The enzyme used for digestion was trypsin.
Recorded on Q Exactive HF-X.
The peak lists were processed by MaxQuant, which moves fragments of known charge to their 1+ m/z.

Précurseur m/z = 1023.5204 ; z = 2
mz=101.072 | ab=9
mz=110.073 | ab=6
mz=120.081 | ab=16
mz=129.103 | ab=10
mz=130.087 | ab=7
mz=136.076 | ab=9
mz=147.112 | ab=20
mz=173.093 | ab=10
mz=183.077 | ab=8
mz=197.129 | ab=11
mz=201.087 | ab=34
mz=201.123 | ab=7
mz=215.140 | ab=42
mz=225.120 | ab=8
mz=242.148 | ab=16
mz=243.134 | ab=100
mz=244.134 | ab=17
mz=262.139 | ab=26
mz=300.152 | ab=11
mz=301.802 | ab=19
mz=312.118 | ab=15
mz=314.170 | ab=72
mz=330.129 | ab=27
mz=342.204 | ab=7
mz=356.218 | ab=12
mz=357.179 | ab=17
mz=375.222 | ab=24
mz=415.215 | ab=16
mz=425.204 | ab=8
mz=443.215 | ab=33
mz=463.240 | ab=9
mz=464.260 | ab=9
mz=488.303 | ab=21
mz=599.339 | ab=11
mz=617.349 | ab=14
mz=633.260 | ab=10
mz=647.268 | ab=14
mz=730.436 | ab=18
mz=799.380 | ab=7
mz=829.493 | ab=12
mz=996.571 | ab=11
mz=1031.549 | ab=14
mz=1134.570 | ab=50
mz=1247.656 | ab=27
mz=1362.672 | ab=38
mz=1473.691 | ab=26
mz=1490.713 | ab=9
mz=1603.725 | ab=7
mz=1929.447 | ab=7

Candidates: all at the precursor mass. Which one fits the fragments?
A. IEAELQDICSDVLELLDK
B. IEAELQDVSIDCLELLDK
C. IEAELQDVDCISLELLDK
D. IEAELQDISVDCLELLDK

The answer is A, IEAELQDICSDVLELLDK. In terms of matched b and y ions, the counts are 16 for A, 13 for B, 13 for C and 14 for D.

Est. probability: 99%
Annotation: 147.112 (y(1)); 262.139 (y(2)); 375.222 (y(3)); 488.303 (y(4)); 617.349 (y(5)); 730.436 (y(6)); 829.493 (y(7)); 1031.549 (y(9)); 1134.570 (y(10)); 1247.656 (y(11)); 1362.672 (y(12)); 1490.713 (y(13)); 243.134 (b(2)); 314.170 (b(3)); 443.215 (b(4)); 799.380 (b(7)); 129.103 (y(1)-H2O); 130.087 (y(1)-NH3); 244.134 (y(2)-H2O); 599.339 (y(5)-H2O); 1473.691 (y(13)-NH3); 225.120 (b(2)-H2O); 425.204 (b(4)-H2O); 215.140 (a(2)); 415.215 (a(4)); 173.093 (int EA-CO); 183.077 (int EA-H2O); 201.087 (int EA); 242.148 (int LQ); 312.118 (int EAE-H2O); 330.129 (int EAE); 342.204 (int VLE); 356.218 (int LEL); 101.072 (imm(Q))